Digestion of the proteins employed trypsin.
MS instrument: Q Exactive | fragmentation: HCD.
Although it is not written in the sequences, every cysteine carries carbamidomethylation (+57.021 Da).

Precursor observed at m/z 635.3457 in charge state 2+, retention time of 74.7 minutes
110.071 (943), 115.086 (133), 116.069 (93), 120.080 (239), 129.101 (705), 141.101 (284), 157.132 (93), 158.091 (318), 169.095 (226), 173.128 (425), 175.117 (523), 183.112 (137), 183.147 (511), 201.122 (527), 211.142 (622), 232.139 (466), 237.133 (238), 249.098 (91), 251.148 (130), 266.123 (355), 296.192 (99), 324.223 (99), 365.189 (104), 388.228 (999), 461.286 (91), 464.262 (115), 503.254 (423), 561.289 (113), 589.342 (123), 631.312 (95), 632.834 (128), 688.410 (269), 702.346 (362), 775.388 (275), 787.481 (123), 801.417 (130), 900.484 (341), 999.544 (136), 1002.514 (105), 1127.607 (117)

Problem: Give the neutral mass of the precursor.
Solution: Neutral mass: 1268.677 Da; formula: (m/z − 1.00728) × 2.

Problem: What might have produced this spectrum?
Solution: AAGAVVAVGQVDGR
Assignment confidence: good, 90%
Other possibilities: AAGAVVVAGQVDGR (speculative, 5%)
These differ by one swap of neighbours.

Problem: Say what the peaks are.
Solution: [(115.09, "a2"), (158.09, "y1-NH3"), (175.12, "y1"), (232.14, "y2"), (631.31, "y6"), (801.42, "y8"), (900.48, "y9"), (999.54, "y10"), (1127.61, "y12")]

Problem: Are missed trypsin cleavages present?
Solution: Missed cleavages: none.

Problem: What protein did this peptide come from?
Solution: F420H(2)-dependent biliverdin reductase (SCO0838, Q9XA87), residues 67 to 80.

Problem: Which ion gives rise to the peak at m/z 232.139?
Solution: What appears at m/z 232.139 is y2, namely the last 2 residues (GR), charge 1+.